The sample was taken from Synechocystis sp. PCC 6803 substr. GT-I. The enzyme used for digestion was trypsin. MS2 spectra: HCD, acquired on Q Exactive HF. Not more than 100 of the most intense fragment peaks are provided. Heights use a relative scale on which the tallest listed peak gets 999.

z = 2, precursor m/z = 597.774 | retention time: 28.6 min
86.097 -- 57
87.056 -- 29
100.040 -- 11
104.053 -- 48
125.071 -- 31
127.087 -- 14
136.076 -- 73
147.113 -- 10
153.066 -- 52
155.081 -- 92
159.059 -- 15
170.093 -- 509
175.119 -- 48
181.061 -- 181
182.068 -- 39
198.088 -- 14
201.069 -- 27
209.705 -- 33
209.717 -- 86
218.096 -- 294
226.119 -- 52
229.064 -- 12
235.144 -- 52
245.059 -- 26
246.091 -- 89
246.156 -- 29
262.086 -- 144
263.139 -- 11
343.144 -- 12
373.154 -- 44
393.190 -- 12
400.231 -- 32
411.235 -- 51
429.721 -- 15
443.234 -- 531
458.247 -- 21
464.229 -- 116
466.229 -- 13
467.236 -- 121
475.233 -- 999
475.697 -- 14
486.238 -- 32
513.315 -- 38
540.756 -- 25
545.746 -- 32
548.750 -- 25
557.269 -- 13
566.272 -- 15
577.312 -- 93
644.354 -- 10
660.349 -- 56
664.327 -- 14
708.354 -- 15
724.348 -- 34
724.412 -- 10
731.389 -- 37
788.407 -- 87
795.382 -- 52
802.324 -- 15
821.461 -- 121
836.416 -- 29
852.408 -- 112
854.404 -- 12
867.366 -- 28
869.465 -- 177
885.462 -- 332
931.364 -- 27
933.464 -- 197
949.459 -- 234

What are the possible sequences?
NMPGAM[+15.9949]IAM[+15.9949]AR (confidence 99%)

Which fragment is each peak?
y(9)^2+ (475.23), y(9)-64^2+ (443.23), y(9)-64 (885.46), a(2) (218.10), y(9) (949.46), y(4) (464.23), y(8) (852.41), y(5) (577.31), b(2) (246.09), y(8)-64 (788.41), imm L/I (86.10), y(6)-64 (660.35), y(7) (795.38), int. PGA (226.12), imm M (104.05), y(1) (175.12), int. PGAM[+15.9949] (373.15), y(5)-64 (513.32), y(7)-64 (731.39), y(6) (724.35), y(4)-64 (400.23), int. PGAM[+15.9949]I (486.24), y(2) (246.16), a(1) (87.06), y(10)^2+ (540.76), y(3) (393.19), b(2)-17 (229.06), b(3) (343.14)